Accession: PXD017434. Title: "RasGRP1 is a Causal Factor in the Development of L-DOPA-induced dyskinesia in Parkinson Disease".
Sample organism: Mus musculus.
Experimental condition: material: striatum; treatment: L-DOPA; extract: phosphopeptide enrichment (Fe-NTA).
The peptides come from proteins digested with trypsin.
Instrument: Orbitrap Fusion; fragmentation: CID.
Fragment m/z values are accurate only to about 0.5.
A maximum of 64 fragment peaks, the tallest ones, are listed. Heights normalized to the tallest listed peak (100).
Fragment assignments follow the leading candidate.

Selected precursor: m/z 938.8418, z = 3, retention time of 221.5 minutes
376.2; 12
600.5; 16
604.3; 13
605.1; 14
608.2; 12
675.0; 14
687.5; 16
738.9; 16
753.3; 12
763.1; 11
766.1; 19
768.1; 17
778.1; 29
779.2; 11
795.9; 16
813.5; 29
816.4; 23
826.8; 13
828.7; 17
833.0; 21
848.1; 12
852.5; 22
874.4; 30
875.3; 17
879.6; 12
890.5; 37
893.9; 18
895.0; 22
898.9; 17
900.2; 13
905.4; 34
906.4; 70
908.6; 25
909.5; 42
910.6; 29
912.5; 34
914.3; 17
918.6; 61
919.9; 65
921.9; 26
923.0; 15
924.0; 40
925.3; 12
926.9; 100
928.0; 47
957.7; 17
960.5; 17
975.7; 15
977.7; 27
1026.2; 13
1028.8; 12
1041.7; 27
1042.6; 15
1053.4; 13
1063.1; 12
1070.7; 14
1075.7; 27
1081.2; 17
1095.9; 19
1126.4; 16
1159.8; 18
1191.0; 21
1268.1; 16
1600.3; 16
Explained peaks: 376.2 y1+ +K[+229.1629], 960.5 y7+, 675.0 y10++ +DLC[+57.0215], 1095.9 y18++, 848.1 b14++, 977.7 b16++ +C[+57.0215]V, 1070.7 b18++ +EG
Ranked matches:
1. [+229.1629]-QPAVELPPFNGSDLC[+57.0215]VEGISVK[+229.1629], 0.60
2. something else, 0.40